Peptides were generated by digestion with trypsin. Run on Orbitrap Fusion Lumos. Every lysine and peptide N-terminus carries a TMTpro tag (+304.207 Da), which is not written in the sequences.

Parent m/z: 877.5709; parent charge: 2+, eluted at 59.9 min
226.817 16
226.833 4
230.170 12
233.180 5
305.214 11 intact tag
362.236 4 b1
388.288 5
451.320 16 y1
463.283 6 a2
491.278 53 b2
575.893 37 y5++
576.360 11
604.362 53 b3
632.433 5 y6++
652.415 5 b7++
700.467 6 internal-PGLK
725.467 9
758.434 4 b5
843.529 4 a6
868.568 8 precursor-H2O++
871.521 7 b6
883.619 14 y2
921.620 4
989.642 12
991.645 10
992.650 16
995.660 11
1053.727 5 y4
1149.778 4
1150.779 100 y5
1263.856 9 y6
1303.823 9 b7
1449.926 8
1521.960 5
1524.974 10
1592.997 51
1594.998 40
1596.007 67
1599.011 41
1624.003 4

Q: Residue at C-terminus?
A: K, that is, lysine.

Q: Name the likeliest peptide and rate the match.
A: GEIPGLKK
Probability: 0.99

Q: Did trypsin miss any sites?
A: The peptide has 1, after K7.